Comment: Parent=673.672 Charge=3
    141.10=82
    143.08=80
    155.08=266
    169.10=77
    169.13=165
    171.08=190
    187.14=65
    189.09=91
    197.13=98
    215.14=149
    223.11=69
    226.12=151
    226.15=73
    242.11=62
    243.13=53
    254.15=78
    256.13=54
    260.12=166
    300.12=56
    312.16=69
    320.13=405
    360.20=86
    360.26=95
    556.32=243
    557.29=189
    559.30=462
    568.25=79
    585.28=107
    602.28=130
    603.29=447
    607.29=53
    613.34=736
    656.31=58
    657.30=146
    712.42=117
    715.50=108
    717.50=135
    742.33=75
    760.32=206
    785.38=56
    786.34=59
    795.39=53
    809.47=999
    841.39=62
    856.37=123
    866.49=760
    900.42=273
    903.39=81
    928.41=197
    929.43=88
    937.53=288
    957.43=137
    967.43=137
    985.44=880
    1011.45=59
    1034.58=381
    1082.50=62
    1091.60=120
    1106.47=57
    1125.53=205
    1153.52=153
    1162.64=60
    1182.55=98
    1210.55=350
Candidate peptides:
1. SGDRGETGPAGPAGPVGPVGARG (confidence 99%)
PTMs: none; Theoretical neutral mass: 2017.9930 Da; Backbone bonds with an ion: 11 of 22; Taxon: Homo sapiens; Precursor neutral mass: 2017.994 Da; Stretches of unproven order: S1-G8, P18-V19, G20-G23
Identified fragments: 360.20 y4+, 556.32 y6+, 613.34 y7+, 712.42 y8+, 809.47 y9+, 866.49 y10+, 937.53 y11+, 1034.58 y12+, 1091.60 y13+, 1162.64 y14+, 760.32 b8+, 928.41 b10+, 985.44 b11+, 1153.52 b13+, 1210.55 b14+, 967.43 b11-H2O+, 568.25 b13-H2O++, 900.42 a10+, 957.43 a11+, 1125.53 a13+, 1182.55 a14+, 141.10 int(PA-CO), 155.08 int(GP), 169.10 int(PA), 169.13 int(PV-CO), 197.13 int(PV), 226.12 int(GPA), 254.15 int(GPV), 256.13 int(TGP)

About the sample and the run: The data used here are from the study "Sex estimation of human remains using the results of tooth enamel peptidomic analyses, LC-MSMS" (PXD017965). The biological source of the sample is Homo sapiens. The study tests whether LC-MS/MS peptidomics of tooth enamel can estimate the sex of human remains by detecting X- and Y-chromosome amelogenin peptides. Teeth from 23 individuals of different archaeological age, preservation state and tooth generation (deciduous and permanent) were acid-etched and analysed. Two teeth were etched three times in succession; the others were etched once. Sample conditions: material: tooth enamel (archaeological remains). The analysis was done without digesting the sample with a protease. Run on Q Exactive.